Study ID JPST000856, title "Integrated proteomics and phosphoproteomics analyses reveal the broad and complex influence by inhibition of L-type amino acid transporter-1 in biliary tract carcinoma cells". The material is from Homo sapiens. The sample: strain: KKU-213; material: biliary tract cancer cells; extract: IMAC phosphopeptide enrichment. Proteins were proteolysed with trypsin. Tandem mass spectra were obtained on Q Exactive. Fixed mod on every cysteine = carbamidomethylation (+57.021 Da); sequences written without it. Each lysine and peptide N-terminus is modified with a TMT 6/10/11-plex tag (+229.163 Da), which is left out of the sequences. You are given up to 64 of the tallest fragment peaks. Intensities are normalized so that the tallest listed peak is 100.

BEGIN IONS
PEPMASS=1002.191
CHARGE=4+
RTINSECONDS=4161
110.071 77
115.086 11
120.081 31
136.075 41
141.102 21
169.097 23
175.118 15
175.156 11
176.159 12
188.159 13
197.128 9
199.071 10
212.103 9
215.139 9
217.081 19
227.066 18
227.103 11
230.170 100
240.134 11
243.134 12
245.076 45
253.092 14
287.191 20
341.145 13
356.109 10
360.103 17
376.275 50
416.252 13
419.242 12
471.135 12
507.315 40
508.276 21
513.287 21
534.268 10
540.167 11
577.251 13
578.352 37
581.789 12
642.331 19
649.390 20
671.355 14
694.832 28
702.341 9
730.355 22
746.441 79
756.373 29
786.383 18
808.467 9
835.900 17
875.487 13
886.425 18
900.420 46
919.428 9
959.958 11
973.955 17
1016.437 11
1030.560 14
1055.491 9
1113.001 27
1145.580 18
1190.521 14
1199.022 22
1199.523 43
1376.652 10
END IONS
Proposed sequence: GPEENYSRPEAPNEFYDGDHDNDKES[+79.9663]DVEI
Assignment confidence: 99%
PTMs: phosphorylation on S26
Calculated monoisotopic mass: 4004.7267 Da
Matched intensity: 48%
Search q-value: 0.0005
From protein: Histone deacetylase 3 (HDAC3, O15379)
Peak annotations: [(287.191, "b1"), (513.287, "b3"), (642.331, "b4"), (756.373, "b5"), (919.428, "b6"), (581.789, "b8²⁺"), (694.832, "b10²⁺"), (730.355, "b11²⁺"), (835.900, "b13²⁺"), (900.420, "b14²⁺"), (973.955, "b15²⁺"), (1055.491, "b16²⁺"), (1113.001, "b17²⁺"), (1199.022, "b19²⁺"), (243.134, "y2-H2O"), (1030.560, "y7-H3PO4"), (1145.580, "y8-H3PO4"), (1190.521, "b19-NH3²⁺"), (341.145, "PNE internal"), (110.071, "imm H"), (120.081, "imm F"), (136.075, "imm Y"), (230.170, "tag ion"), (1199.523, "b19²⁺ M+1")]